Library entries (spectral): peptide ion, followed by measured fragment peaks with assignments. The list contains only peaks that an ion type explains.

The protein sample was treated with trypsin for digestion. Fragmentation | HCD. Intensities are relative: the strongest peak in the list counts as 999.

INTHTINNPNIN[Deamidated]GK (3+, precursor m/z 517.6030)
204.134 | 948 y2
212.104 | 447 internal NP
228.135 | 322 b2
239.114 | 292 internal TH
319.163 | 999 y3
322.174 | 915 y6^2+
353.157 | 301 internal NTH
432.245 | 463 y4
529.265 | 246 y5-NH3
546.295 | 378 y5
549.279 | 278 b5-H2O
567.289 | 476 b5
643.341 | 927 y6
662.349 | 291 y12^2+
794.409 | 297 b7
908.455 | 328 b8
Estimated probability: 0.99

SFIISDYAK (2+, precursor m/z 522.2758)
120.081 | 782 imm(F)
129.102 | 256 y1-H2O
130.087 | 152 y1-NH3
136.076 | 196 imm(Y)
147.113 | 333 y1
199.181 | 121 internal II-CO
200.140 | 41 y2-H2O
201.124 | 75 y2-NH3
207.113 | 999 a2
218.151 | 87 y2
227.177 | 81 internal II
233.165 | 371 internal FI-CO
235.108 | 363 b2
261.159 | 89 internal FI
316.152 | 65 internal ISD
348.192 | 59 b3
366.132 | 69 internal SDY
381.214 | 114 y3
437.167 | 66 internal SDYA
496.242 | 48 y4
583.275 | 301 y5
696.356 | 381 y6
809.444 | 306 y7
Estimated probability: 0.99